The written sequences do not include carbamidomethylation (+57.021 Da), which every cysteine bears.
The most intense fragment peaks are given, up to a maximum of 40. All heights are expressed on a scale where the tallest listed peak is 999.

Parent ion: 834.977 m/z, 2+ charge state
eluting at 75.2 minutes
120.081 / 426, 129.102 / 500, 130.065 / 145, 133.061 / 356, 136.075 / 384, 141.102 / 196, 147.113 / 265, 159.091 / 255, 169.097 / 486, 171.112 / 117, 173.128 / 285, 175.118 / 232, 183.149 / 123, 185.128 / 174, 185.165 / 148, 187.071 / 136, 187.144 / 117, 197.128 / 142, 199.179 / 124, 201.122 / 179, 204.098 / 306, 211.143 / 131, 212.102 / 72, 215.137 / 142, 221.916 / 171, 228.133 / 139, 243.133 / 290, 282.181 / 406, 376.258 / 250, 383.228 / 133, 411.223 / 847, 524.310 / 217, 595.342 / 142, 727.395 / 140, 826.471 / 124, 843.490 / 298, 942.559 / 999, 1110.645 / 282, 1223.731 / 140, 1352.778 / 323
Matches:
1) KISSVQSIVPALEIAN, probability 0.90
Monoisotopic mass: 1667.9458 Da
Intensity explained: 46%
Backbone bonds with an ion: 7 of 15
Species: Mus musculus
Observed mass: 1667.939 Da
Cleavage: one end was not made by the enzyme
Order taken from the database: K1-I8, P10-A11
Identified fragments: 133.061 y1, 187.071 y2-NH3, 204.098 y2, 282.181 PAL internal, 411.223 PALE internal, 524.310 PALEI internal, 595.342 PALEIA internal, 727.395 y7, 826.471 y8, 843.490 b8, 942.559 b9, 1110.645 b11, 1223.731 b12, 1352.778 b13

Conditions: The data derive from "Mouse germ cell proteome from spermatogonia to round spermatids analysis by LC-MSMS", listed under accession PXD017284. The sample analysed here came from Mus musculus. The sample: material: male germ cells; fraction: fraction 5. Digestion protease: trypsin. Recorded with HCD fragmentation (instrument: Q Exactive HF).